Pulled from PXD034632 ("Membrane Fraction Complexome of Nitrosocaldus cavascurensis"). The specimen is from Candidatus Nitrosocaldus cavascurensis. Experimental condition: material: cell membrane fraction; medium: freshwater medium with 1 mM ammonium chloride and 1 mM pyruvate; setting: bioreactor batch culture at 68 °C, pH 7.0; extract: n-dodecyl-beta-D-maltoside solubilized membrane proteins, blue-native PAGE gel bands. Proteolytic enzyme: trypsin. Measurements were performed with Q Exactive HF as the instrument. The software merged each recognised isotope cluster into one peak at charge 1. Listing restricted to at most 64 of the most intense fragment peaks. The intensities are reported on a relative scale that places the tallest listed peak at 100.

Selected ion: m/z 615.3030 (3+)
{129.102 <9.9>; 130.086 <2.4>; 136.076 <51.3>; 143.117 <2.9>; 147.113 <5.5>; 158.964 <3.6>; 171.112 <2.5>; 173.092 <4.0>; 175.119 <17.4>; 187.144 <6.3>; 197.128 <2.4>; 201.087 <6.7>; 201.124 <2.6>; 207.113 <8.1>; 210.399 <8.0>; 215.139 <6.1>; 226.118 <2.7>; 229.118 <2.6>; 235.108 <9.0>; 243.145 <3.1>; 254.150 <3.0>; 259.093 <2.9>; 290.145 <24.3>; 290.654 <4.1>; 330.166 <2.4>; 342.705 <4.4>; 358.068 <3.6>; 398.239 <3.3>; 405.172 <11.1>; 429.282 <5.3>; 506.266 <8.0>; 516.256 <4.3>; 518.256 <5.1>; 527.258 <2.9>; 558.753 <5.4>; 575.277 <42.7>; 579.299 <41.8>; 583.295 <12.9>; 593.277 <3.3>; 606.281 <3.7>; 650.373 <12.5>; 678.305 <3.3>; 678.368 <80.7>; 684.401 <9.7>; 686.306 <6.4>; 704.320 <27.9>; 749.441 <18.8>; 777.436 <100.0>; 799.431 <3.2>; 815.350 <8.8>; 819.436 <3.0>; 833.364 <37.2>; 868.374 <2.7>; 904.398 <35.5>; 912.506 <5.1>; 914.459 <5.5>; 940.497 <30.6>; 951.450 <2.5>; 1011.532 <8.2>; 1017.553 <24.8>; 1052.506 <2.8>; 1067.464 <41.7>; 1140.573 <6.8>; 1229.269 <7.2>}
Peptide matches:
- RHGIDVVYAEEGIDDR 0.99
Modifications: none
Chemical formula: C78H122N24O28
Calculated mass: 1842.8860 Da
Share of listed intensity explained: 79%
Bonds covered: 11 of 15
From protein: Putative High-affinity zinc uptake system binding-protein ZnuA (NCAV_0723, A0A2K5AQL5)
Position in protein: 260-275
Explained peaks: 777.436 [b7]; 678.368 [b6]; 136.076 [immonium Y]; 575.277 [y5]; 579.299 [b5]; 1067.464 [y9]; 833.364 [y7]; 904.398 [y8]; 940.497 [b8]; 704.320 [y6]; 290.145 [y2]; 749.441 [a7]; 175.119 [y1]; 650.373 [a6]; 405.172 [y3]; 235.108 [YA internal]; 815.350 [y7-H2O]; 1011.532 [b9]; 207.113 [YA-CO internal]; 506.266 [b9(2+)]; 1140.573 [b10]; 201.087 [AE internal]; 686.306 [y6-H2O]; 912.506 [a8]; 518.256 [y4]; 173.092 [AE-CO internal]; 143.117 [GI-CO internal]; 259.093 [EE internal]; 229.118 [ID internal]; 201.124 [ID-CO internal]; 171.112 [GI internal]